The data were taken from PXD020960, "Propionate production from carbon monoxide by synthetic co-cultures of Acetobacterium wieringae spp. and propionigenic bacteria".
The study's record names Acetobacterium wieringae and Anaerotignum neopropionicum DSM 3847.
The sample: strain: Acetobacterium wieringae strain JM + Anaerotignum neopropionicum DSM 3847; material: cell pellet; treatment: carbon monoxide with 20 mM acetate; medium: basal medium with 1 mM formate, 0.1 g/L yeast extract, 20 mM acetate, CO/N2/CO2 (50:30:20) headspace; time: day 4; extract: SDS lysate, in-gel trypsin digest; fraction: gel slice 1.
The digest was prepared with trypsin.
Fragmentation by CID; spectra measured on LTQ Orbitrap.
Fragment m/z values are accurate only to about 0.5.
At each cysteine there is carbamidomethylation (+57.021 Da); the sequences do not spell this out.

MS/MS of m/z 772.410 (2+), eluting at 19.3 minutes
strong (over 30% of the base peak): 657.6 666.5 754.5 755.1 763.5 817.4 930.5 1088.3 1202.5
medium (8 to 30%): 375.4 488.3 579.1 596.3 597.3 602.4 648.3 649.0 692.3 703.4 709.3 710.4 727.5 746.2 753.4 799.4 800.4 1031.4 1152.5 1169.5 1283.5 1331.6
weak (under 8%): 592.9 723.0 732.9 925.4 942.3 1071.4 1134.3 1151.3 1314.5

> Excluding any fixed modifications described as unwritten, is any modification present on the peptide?
None.

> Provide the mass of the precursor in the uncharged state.
It is 1542.805 Da, since (m/z − 1.00728) × 2 gives that value.

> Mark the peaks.
375.4: y3 | 488.3: y4 | 592.9: y11-H2O++ | 596.3: b6-H2O | 597.3: b6-NH3 | 602.4: y5 | 666.5: y12++ | 703.4: y6 | 709.3: b7-H2O | 710.4: b7-NH3 | 723.0: y13++ | 727.5: b7 | 763.5: precursor-H2O++ | 799.4: y7-H2O | 800.4: y7-NH3 | 817.4: y7 | 925.4: b9-NH3 | 930.5: y8 | 942.3: b9 | 1031.4: y9 | 1071.4: y10-NH3 | 1088.3: y10 | 1152.5: b11-NH3 | 1169.5: b11 | 1202.5: y11 | 1283.5: b12 | 1314.5: y12-NH3 | 1331.6: y12

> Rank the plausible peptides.
VLENGTINTNLNNK (0.99)

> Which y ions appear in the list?
y3, y4, y5, y6, y7, y8, y9, y10, y11, y12 and y13.

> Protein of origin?
Molybdopterin-dependent oxidoreductase (FXB42_01835, A0A5D0WW32, Acetobacterium wieringae), residues 909 to 922.